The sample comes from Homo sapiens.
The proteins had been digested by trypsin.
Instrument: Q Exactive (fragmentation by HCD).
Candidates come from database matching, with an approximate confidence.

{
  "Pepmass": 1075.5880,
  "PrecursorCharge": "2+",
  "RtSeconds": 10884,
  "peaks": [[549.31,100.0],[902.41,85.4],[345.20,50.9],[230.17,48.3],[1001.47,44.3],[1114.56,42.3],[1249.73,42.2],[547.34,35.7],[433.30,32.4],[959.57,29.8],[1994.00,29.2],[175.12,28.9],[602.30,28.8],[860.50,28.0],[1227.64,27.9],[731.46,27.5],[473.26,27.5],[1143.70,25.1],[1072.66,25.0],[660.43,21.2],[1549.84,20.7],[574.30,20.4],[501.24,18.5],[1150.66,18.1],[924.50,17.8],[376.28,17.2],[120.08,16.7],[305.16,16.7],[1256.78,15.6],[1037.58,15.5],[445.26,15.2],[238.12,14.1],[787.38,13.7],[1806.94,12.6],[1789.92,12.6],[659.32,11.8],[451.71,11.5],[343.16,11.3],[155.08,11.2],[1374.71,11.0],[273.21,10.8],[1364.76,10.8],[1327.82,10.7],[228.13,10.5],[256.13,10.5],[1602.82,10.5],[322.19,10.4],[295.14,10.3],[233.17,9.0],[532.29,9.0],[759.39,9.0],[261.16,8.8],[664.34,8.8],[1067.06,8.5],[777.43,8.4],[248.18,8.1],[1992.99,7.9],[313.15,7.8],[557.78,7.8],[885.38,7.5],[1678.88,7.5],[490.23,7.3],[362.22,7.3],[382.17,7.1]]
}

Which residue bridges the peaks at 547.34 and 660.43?
Observed difference: 113.09. Matching residue: leucine or isoleucine (L/I). Residue mass: 113.08.

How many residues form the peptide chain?
19 residues.

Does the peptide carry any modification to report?
Yes, the peptide is modified: a TMT 6/10/11-plex tag on K19.

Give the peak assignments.
- 120.08: F immonium
- 155.08: b2
- 230.17: tag ion
- 238.12: internal PGT-H2O
- 256.13: internal PGT
- 295.14: b4-H2O
- 313.15: b4
- 343.16: internal PGTS
- 376.28: y1
- 382.17: b5-H2O
- 433.30: y2
- 490.23: internal PGTSF
- 547.34: y3
- 660.43: y4
- 731.46: y5
- 860.50: y6
- 959.57: y7
- 1072.66: y8
- 1143.70: y9
- 1256.78: y10
- 1327.82: y11

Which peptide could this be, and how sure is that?
GPGTSFEFALAIVEALNGK[TMT6plex]
P(correct): 98%